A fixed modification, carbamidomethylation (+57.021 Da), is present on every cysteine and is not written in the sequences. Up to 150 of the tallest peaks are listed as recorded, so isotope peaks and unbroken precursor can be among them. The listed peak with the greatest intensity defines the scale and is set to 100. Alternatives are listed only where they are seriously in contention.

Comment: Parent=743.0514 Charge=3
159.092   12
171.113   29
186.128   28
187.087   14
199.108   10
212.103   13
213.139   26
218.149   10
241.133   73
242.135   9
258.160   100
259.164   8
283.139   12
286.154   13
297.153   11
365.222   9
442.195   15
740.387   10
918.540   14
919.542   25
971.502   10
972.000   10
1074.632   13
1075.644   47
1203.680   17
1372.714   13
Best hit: WVPTGADQSLYLRPFMFAK
Estimated probability: 0.60
Runners-up: none
Peaks accounted for:
  218.149 y2
  365.222 y3
  740.387 y6
  971.502 y17^2
  286.154 b2
  258.160 a2
  442.195 PTGAD internal
  159.092 immonium W
  259.164 a2 isotope
  972.000 y17^2 isotope
Probable second peptide in the scan: GGPAQGVFLQILER/2 at m/z 742.92, with b3 212.103, b4 283.139, y7 918.540, y9 1074.632

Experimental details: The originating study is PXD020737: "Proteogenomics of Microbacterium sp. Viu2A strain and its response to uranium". The sample was prepared from Microbacterium sp. Sample conditions: strain: Viu2A. The protein sample was treated with trypsin for digestion. Data acquired on Q Exactive HF.